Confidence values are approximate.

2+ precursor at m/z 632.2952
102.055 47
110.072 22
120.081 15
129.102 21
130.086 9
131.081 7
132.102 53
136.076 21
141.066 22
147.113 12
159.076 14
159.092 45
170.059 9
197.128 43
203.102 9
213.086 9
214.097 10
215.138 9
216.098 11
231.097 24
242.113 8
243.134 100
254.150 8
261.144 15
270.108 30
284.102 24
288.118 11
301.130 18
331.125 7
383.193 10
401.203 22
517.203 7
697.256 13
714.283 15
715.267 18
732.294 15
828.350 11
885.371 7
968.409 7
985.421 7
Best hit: WNTDNTLGTEI (0.99)
Formula: C54H82N14O21
Monoisotopic mass: 1262.5779 Da
Matched intensity: 78%
Residues the ladder does not order: W1-N2, T3-D4, N5-T6, L7-T9
Annotation: {"102.055": "imm E", "131.081": "int(GT-CO)", "132.102": "y1", "141.066": "int(GT-H2O)", "159.076": "int(GT)", "159.092": "imm W", "197.128": "int(TL-H2O)", "203.102": "int(TE-CO)", "213.086": "int(TE-H2O)", "215.138": "int(TL)", "216.098": "int(NT)", "231.097": "int(TE)", "243.134": "y2-H2O", "261.144": "y2", "270.108": "int(GTE-H2O)", "284.102": "b2-NH3", "288.118": "int(GTE)", "301.130": "b2", "331.125": "int(NTD)", "401.203": "y4-H2O", "517.203": "b4", "714.283": "b6-H2O", "715.267": "b6-NH3", "732.294": "b6", "828.350": "b7-NH3", "885.371": "b8-NH3"}

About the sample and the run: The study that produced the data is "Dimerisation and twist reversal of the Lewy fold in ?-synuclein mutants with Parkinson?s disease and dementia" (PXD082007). The sample was taken from Homo sapiens. Sample conditions: material: brain; extract: sarkosyl-insoluble fraction; method: label-free LC-MS/MS, Q Exactive Plus. Proteolysis: trypsin. How were the ions fragmented? By HCD.